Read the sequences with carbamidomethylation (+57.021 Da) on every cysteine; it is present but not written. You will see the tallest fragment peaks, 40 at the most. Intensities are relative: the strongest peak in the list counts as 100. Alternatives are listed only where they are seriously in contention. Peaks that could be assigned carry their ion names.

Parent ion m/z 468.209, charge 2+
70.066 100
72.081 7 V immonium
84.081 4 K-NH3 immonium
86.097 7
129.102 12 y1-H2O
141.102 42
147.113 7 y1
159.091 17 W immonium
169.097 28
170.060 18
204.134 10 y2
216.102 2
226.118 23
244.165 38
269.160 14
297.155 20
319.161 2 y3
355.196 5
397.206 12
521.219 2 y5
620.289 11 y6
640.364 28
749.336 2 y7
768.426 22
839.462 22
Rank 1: WEVSDDGK
Est. probability: 90%
Other contenders: nothing close
Molecular formula: C40H58N10O16; Monoisotopic mass: 934.4032 Da; Intensity explained: 16%; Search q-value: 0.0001; Source protein: Dipeptide ABC transporter-periplasmic binding protein (dppA-III, Q88PG5); Location: 79-86; Taxon: Pseudomonas putida

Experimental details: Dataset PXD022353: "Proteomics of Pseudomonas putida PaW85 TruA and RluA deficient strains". Organism: Pseudomonas putida KT2440. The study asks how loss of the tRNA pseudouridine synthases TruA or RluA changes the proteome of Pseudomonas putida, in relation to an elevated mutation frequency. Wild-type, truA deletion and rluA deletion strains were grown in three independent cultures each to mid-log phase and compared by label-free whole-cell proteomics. Sample conditions: strain: PaW85 (KT2440 isogenic); material: whole cells; genotype: truA deletion; medium: M9 glucose + casamino acids; time: mid-log phase. Peptides were produced with trypsin as the protease. Instrument: LTQ Orbitrap XL.